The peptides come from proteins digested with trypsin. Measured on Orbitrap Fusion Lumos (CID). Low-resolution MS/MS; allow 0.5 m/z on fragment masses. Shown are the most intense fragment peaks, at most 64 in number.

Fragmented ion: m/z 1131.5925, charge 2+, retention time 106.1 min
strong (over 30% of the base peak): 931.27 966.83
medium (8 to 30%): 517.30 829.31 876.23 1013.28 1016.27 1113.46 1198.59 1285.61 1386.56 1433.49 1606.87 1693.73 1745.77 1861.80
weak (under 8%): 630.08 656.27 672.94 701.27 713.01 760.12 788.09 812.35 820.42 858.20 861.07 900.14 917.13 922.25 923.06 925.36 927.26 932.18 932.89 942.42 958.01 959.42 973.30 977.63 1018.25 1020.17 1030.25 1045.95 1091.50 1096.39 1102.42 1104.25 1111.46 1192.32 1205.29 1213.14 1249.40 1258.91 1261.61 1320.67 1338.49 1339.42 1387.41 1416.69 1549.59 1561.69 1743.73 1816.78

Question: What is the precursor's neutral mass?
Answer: Neutral mass = 2 × (m/z − 1.00728) = 2261.170 Da.

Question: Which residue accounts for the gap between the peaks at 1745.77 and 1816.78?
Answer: The spacing comes out at 71.01. That corresponds to alanine (A), residue mass 71.04.

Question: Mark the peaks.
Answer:
y5 517.30
b7 656.27
y7 701.27
y8-17 812.35
y8 829.31
b9-18 858.20
b9 876.23
y9-17 925.36
y19^2 931.27
y9 942.42
b10-18 959.42
y20^2 966.83
y10 1013.28
y21^2 1016.27
y12 1198.59
b13 1249.40
y13 1285.61
y14 1386.56
y14 13C 1387.41
b15-17 1416.69
b15 1433.49
y15 1549.59
b16 1561.69
y16 1606.87
y17 1693.73
b18 1745.77
b19 1816.78
y19 1861.80

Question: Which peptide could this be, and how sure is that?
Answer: VMVAPASGYTSGQALQAIAEVAK, probability 99%

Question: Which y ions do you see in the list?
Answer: y5, y7, y8, y9, y10, y12, y13, y14, y15, y16, y17, y19, y20 and y21.

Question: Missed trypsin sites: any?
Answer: It has none.